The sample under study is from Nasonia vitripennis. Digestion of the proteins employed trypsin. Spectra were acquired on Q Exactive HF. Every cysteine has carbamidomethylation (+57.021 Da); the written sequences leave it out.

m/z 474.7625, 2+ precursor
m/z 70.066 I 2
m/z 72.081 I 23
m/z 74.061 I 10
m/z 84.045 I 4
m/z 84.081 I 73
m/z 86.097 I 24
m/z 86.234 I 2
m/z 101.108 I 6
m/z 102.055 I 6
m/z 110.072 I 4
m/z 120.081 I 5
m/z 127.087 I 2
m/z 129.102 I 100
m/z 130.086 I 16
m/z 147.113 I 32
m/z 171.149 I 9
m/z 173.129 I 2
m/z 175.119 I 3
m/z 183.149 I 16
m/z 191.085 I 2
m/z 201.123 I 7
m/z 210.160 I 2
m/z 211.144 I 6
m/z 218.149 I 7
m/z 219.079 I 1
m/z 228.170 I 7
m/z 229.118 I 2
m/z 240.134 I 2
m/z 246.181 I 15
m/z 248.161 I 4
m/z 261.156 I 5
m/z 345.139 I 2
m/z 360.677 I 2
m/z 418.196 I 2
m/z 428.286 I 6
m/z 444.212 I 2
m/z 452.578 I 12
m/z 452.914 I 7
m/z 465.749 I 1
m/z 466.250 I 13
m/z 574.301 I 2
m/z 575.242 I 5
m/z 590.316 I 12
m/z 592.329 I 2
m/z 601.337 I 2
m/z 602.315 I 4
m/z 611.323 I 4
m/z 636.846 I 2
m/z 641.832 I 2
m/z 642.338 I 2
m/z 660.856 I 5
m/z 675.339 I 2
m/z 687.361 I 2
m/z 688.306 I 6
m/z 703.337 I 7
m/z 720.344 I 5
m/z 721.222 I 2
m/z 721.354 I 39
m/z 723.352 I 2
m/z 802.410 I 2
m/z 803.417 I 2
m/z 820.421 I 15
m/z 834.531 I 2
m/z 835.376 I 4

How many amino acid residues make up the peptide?
Length: 8 residues.

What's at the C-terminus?
Lysine [K].

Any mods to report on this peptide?
Nope.

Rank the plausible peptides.
1. KVMSQEVK | 99%

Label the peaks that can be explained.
[(147.113, "y1"), (246.181, "y2"), (590.316, "y5"), (721.354, "y6"), (820.421, "y7"), (228.170, "b2"), (574.301, "b5"), (703.337, "b6"), (802.410, "b7"), (129.102, "y1-H2O"), (130.086, "y1-NH3"), (210.160, "b2-H2O"), (211.144, "b2-NH3"), (101.108, "a1"), (466.250, "p-NH3++"), (345.139, "internal SQE"), (72.081, "Imm-V"), (84.045, "Imm-E-H2O"), (84.081, "Imm-K-NH3"), (102.055, "Imm-E")]

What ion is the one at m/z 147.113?
The ion y1 accounts for m/z 147.113: the last residue (K), charge 1+.

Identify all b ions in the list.
b2, b5, b6 and b7.